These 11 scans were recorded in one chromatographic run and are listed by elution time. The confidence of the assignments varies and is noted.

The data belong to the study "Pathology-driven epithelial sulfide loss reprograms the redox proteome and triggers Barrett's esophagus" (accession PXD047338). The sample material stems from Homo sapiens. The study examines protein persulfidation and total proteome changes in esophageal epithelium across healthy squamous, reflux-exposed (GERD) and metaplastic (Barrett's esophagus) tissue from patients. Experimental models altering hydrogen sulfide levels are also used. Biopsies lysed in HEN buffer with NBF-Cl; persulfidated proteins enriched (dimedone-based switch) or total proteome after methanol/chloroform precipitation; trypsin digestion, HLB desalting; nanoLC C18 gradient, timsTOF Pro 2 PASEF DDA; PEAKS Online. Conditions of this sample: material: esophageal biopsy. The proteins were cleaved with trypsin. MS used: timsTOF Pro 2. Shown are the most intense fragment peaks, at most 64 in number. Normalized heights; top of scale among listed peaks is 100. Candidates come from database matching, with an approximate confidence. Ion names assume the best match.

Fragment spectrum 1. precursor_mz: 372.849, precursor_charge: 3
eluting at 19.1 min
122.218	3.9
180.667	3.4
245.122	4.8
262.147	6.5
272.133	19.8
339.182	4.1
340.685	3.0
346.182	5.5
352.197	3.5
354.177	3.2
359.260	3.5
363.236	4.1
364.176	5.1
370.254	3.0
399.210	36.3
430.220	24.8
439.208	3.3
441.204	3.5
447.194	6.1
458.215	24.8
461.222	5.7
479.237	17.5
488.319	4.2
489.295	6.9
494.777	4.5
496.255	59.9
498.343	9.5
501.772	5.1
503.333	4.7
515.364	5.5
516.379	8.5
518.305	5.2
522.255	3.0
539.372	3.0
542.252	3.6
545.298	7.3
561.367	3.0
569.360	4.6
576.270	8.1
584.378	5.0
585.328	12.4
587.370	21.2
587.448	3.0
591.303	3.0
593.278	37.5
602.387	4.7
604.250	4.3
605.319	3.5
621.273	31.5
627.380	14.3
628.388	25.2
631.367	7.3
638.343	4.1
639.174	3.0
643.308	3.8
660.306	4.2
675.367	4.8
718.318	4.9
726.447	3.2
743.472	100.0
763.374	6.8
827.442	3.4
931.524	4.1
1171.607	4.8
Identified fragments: 262.147: y2 +SR; 399.210: y3 +H; 496.255: y4 +P; 272.133: b2 +RD; 458.215: b3 +W; 621.273: b4 +Y; 718.318: b5 +P; 245.122: y2-NH3; 479.237: y4-NH3; 604.250: b4-NH3; 430.220: a3; 593.278: a4
Putative peptide: RDWYPHSR (98%)
Elemental formula: C50H69N17O13
Matched intensity: 41%
Bond coverage: 5 of 7
Specificity: one end was not made by the enzyme

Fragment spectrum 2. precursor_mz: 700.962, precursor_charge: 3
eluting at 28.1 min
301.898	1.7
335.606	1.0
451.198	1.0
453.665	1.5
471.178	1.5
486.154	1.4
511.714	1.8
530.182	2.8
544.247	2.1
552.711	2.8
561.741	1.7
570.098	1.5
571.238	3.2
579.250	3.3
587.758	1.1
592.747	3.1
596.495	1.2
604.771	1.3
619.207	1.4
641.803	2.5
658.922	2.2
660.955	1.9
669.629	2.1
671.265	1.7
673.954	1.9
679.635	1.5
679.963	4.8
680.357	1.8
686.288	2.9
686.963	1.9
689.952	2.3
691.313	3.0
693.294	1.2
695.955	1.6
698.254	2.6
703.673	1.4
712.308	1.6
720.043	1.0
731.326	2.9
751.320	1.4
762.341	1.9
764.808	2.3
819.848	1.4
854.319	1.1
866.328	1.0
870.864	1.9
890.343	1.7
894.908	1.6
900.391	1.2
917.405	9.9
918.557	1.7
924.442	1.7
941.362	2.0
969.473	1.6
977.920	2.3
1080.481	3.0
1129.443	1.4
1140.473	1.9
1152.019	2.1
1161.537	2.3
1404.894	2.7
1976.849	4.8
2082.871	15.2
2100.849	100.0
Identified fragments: 691.313: y6; 941.362: y8 +PE[Cation:Al]; 471.178: y8++; 552.711: y9++ +Y; 762.341: y12++ +KYK; 819.848: y13++ +D; 890.343: b15-H2O++; 679.635: p-CH4SO+++
Putative peptide: M[Oxidation]DVTDKYKYPEGSDQER and an aluminium ion in place of three protons (+23.958 Da), position not fixed by the fragments (40%)

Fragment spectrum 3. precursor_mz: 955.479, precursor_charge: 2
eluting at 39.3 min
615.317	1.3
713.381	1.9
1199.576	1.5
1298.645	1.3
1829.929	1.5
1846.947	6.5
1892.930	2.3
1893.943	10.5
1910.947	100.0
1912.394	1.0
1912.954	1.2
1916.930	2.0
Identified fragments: 713.381: b6
Putative peptide: ELNKEVSTNTAM[Oxidation]IQTSK (50%)

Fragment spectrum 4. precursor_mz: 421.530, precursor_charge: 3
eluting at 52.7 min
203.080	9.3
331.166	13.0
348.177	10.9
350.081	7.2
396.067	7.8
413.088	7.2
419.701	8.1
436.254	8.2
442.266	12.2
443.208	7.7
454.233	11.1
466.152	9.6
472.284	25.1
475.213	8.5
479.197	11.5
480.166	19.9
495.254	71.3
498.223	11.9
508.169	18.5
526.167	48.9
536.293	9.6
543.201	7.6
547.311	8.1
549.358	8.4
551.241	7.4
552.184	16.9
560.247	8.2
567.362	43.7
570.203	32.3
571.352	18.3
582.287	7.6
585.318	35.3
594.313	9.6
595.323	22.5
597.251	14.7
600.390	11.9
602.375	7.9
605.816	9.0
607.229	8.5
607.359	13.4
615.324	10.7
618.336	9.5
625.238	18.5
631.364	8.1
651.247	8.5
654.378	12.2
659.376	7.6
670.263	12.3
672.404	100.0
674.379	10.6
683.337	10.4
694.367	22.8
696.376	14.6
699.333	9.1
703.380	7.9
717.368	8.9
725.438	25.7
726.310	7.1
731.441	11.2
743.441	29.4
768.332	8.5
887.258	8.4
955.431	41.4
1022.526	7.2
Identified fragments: -
Putative peptide: not identified

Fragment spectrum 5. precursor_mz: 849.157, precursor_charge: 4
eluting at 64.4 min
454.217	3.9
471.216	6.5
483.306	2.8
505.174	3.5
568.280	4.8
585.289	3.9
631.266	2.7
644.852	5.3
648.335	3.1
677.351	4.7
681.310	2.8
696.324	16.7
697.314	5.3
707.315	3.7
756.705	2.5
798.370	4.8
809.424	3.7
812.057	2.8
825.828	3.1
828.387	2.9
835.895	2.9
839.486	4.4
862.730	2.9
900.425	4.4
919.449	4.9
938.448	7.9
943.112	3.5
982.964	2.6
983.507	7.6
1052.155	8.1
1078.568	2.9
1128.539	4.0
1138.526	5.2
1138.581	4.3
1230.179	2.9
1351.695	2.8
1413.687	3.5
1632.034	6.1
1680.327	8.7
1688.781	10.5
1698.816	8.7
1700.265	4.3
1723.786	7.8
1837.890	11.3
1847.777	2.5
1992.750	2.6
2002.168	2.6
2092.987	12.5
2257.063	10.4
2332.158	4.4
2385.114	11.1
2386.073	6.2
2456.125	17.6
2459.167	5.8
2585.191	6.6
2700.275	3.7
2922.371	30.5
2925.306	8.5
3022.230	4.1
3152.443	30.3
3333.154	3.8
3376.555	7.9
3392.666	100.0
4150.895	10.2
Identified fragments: 1351.695: y10; 2092.987: y16; 1128.539: y17++ +Y; 2385.114: y18 +E; 2456.125: y19 +A; 2585.191: y20 +E; 1413.687: y22++ +QL; 3152.443: y25 +NDP; 471.216: b4; 568.280: b5 +P; 696.324: b6 +Q; 809.424: b7 +L; 938.448: b8 +E; 1138.526: b10 +AE
Putative peptide: LQNDPQLEAEYQQLQEDHQRQDQLR[Methyl]EK (10%); alternatively LQNDPQLEAEYQQLQEDHQR[Methyl]QDQLREK (10%); alternatively LQNDPQLEAEYQQLQEDHQRQDQLRE[Methyl]K (10%); alternatively LQNDPQLEAEYQQLQEDHQRQD[Methyl]QLREK (5%)

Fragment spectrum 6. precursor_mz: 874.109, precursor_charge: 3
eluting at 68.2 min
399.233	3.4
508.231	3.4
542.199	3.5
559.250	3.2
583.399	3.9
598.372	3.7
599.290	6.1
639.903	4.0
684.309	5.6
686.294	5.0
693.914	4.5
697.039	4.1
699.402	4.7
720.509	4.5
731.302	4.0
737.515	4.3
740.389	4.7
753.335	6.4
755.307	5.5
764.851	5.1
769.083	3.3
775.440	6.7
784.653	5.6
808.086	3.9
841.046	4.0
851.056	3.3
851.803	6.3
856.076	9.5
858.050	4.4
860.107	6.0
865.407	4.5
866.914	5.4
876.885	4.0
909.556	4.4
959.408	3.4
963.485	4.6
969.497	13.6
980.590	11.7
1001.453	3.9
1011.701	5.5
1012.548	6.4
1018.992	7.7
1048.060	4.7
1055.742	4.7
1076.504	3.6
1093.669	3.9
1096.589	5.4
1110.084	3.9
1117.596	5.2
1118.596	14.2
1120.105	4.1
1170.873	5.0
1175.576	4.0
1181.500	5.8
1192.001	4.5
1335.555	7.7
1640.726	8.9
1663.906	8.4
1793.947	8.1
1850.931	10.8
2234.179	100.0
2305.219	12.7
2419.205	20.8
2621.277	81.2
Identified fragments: 598.372: y5; 699.402: y6 +T; 909.556: y8 +PL; 980.590: y9 +A; 1093.669: y10 +L; 1663.906: y15; 2234.179: y21; 1117.596: y21++; 2305.219: y22 +A; 684.309: b7; 1640.726: b16; 753.335: b8-H2O
Putative peptide: AEDAPLSSGEDPN[Deamidated]SRLAPLTTPKPR (70%)

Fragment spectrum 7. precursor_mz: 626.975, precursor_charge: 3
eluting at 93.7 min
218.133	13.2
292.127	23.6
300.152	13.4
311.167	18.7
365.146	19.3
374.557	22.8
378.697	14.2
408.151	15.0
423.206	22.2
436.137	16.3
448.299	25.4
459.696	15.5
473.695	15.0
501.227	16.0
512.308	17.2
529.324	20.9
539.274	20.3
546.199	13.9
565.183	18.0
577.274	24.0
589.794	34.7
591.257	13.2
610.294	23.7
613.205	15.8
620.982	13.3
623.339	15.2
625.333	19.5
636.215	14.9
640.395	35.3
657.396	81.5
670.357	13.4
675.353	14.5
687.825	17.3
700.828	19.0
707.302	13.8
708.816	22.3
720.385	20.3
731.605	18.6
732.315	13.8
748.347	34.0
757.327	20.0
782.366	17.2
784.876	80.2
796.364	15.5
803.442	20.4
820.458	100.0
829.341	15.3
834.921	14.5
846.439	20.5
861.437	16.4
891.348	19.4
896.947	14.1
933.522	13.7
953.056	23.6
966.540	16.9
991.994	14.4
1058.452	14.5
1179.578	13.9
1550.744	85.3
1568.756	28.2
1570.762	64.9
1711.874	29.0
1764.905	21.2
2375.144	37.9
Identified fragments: 657.396: y5; 820.458: y6 +Y; 700.828: y11++; 1568.756: y13 +PA; 784.876: y13++; 311.167: b3 +NPV; 512.308: y4-NH3; 1550.744: y13-H2O; 436.137: PAQD[Cation:Al] internal; 636.215: PAQD[Cation:Al]EA internal
Putative peptide: NPVPAQDEALYQQLLR with an aluminium ion in place of three protons (+23.958 Da); the site is not settled (40%)

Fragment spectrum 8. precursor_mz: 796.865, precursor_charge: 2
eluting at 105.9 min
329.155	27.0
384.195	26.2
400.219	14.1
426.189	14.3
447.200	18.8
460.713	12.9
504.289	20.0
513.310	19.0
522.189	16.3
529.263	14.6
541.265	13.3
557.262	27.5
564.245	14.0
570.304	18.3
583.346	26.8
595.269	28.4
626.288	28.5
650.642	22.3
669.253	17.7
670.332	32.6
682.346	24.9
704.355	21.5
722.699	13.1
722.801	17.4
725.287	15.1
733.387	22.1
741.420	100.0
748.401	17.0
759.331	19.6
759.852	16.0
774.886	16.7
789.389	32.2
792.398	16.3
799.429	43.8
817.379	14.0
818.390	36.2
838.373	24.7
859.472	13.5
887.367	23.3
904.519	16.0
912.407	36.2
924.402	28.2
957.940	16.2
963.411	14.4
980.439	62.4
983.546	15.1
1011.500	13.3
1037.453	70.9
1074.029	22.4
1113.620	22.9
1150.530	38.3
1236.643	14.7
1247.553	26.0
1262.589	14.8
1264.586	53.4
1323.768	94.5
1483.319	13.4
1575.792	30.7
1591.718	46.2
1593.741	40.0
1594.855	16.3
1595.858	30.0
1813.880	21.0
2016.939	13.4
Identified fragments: 329.155: y2 +YF; 670.332: b6; 817.379: b7 +M[Oxidation]; 980.439: b8 +Y; 1037.453: b9 +G; 1150.530: b10 +I; 1264.586: b11 +N; 759.331: y6-NH3; 963.411: b8-NH3; 1247.553: b11-NH3
Putative peptide: IAQDLEM[Oxidation]YGINYF (99%)
Elemental formula: C73H105N15O23S
Matched intensity: 21%
Bond coverage: 6 of 12
Specificity: one end was not made by the enzyme

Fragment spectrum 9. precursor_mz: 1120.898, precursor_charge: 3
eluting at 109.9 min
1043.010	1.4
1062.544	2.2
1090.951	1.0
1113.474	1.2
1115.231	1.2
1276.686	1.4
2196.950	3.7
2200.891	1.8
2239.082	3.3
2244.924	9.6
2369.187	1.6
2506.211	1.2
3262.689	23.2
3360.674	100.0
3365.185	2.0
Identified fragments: 1062.544: y10; 1276.686: y12 +TL; 1043.010: b20++; 2369.187: b23-NH3; 1115.231: p-NH3+++; 3360.674: p
Putative peptide: SLS[Phospho]PIIGKDVLTSTYGATAETLSTSTTTHVTK (30%); alternatively S[Phospho]LSPIIGKDVLTSTYGATAETLSTSTTTHVTK (10%); alternatively SLSPIIGKDVLTS[Phospho]TYGATAETLSTSTTTHVTK (5%)

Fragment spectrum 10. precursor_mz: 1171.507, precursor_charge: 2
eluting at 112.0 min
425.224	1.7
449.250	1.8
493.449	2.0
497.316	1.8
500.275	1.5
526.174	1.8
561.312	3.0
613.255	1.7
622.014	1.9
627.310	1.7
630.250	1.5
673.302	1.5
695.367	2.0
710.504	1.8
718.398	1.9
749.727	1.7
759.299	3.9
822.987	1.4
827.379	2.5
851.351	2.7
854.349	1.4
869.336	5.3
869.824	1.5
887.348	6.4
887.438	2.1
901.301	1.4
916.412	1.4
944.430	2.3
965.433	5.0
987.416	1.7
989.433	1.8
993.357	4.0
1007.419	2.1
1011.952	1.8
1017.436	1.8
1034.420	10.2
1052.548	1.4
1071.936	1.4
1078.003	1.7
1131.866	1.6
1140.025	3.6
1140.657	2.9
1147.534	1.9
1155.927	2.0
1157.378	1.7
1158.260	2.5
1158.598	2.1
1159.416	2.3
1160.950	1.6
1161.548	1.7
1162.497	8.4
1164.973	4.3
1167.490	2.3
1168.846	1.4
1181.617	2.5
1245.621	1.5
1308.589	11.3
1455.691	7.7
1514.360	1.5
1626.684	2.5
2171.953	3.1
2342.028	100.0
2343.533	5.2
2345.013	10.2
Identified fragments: 561.312: y4; 1308.589: y10; 1455.691: y11 +F; 1011.952: y15++; 630.250: b5; 759.299: b6 +E; 887.348: b7 +Q; 1034.420: b8 +F; 869.336: b7-H2O; 1162.497: p-H2O++; 2342.028: p
Putative peptide: ATFM[Oxidation]YEQFPELM[Dioxidation]NMLWSR (25%); alternatively ATFM[Oxidation]YEQFPELMNM[Dioxidation]LWSR (15%)

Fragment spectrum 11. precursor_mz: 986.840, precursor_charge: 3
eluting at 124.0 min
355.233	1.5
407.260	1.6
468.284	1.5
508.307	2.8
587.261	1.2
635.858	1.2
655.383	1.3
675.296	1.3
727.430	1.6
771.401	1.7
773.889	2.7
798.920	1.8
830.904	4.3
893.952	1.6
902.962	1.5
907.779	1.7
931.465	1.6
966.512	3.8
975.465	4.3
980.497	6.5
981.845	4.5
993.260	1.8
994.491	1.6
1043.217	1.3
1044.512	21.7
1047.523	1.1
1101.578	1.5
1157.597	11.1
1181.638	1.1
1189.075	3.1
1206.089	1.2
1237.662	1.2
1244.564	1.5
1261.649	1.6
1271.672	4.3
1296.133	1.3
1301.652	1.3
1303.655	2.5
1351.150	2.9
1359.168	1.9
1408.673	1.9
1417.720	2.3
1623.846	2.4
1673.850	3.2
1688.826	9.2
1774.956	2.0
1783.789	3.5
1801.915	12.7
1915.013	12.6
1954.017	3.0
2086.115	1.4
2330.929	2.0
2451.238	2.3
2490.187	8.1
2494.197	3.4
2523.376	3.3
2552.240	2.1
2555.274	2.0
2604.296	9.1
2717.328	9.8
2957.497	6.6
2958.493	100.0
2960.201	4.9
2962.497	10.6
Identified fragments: 407.260: y3 +FLK; 508.307: y4 +T; 655.383: y5 +F; 1044.512: y10; 1157.597: y11 +I; 635.858: y12++ +I; 1189.075: y21++; 2604.296: y23 +IN; 2717.328: y24 +L; 1359.168: y24++; 355.233: b3 +IQL; 1688.826: b14; 1801.915: b15 +I; 1915.013: b16 +I; 2451.238: b22; 2552.240: b23 +T; 1954.017: b17-H2O; 2958.493: p
Putative peptide: IQLINNMLDKVNEM[Dioxidation]IIGGGM[Oxidation]AFTFLK (40%)